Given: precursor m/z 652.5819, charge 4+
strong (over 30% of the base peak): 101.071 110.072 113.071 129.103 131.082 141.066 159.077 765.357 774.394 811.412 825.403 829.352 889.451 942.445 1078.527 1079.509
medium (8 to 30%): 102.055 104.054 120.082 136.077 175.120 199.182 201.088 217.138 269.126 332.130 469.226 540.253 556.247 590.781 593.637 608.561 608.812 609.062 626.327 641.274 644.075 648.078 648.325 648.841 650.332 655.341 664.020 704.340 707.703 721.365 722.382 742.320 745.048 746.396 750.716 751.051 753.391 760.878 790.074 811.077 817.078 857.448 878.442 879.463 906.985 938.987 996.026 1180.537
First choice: no reliable match
Observed mass: 2606.298 Da

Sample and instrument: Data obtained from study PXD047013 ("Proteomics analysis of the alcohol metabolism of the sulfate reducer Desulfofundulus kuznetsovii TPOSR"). Biological source: Desulfofundulus sp. TPOSR. Sample details: strain: TPOSR (DSM 110707); genome: GCF_011393055.1; material: cells; treatment: lactate (20 mM) as electron donor; time: mid-exponential phase. Cleavage enzyme: trypsin. Recorded with HCD fragmentation (instrument: Orbitrap Exploris 480).